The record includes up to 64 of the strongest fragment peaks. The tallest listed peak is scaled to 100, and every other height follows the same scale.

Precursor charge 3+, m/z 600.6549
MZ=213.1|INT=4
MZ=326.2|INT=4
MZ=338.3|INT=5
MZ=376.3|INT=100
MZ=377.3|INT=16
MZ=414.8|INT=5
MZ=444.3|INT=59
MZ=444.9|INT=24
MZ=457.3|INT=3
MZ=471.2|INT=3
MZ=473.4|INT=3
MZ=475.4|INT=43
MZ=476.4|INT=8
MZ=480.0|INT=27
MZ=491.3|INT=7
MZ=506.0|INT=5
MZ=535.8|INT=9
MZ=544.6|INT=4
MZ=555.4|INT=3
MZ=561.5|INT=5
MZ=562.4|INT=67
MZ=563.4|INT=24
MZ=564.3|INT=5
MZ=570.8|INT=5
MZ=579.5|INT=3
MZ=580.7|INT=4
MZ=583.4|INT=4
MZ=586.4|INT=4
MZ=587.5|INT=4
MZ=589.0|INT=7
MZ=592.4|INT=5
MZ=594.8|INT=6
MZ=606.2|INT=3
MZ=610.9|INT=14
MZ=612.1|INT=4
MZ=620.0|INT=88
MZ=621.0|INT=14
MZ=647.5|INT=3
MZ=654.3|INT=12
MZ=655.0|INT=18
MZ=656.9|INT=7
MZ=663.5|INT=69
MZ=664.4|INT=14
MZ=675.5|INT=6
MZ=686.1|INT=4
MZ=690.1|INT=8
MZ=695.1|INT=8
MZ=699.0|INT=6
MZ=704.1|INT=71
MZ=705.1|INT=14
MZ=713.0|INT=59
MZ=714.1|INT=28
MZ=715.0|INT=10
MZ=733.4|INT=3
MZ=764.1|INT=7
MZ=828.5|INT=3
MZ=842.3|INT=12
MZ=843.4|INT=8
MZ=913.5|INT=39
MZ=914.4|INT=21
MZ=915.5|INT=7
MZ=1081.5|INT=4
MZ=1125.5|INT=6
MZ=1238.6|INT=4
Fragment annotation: y4++ (338.3); y1 (376.3); y1 M+1 (377.3); y6++ (444.3); y2 (475.4); y2 M+1 (476.4); y7++ (480.0); b11++ (506.0); y3 (562.4); b13-H2O++ (610.9); b13++ (620.0); b14-H2O++ (654.3); b14++ (663.5); y4 (675.5); y11++ (686.1); b15-H2O++ (704.1); b15++ (713.0); y13++ (764.1); y14++ (828.5); b9 (842.3); b9 M+1 (843.4); b10 (913.5); b10 M+1 (914.4); b12 (1125.5); b13 (1238.6)
Best hit: GSEVGFHGAAPDISVK[+229.1629] (confidence 0.99)
Modified residues: a TMT 6/10/11-plex tag on K16
Formula: C77[13C]4H127N20[15N]O25
Calculated mass: 1798.9417 Da
Precursor mass error: +0.7 ppm
Cleavages seen: 10 of 15
Protein match: Neuroblast differentiation-associated protein AHNAK (AHNAK, Q09666)
Position in protein: 5529-5544
Precursor neutral mass: 1798.943 Da
Residues the ladder does not order: G1-S2, V4-G5, F6-A9

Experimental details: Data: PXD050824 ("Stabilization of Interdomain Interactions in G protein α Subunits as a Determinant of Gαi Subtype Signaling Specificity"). Organism of origin: Homo sapiens. Proteolysis was carried out with trypsin. Mass spectrometer Orbitrap Fusion, fragmentation CID. Fragment tolerance: 0.5 m/z.